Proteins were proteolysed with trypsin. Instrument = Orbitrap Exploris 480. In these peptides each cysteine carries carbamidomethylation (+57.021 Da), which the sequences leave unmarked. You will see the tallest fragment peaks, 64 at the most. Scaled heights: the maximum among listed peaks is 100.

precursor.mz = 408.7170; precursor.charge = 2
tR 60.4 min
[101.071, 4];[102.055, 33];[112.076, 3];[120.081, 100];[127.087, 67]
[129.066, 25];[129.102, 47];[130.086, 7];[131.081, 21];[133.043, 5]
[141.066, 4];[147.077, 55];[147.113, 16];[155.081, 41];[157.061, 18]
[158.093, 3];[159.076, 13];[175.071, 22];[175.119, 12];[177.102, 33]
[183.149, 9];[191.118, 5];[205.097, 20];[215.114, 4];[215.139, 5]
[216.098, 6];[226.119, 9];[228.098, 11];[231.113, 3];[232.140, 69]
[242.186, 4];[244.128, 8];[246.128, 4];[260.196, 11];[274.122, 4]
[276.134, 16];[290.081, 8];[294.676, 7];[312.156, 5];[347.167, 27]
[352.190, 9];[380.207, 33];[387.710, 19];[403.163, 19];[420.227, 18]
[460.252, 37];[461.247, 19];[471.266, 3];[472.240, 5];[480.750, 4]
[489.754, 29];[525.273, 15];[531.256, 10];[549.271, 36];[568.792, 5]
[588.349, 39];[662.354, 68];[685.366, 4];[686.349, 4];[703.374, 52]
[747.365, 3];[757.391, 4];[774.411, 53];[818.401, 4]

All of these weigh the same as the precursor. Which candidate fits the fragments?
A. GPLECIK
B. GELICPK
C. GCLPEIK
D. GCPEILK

A, namely GPLECIK.

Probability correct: 0.99
Peak assignments: 147.113: y1, 260.196: y2, 420.227: y3, 549.271: y4, 662.354: y5, 380.207: y6 2+, 155.081: b2, 129.102: y1-H2O, 130.086: y1-NH3, 242.186: y2-H2O, 531.256: y4-H2O, 127.087: a2, 403.163: internal LEC, 102.055: Imm-E, 133.043: Imm-C(cam)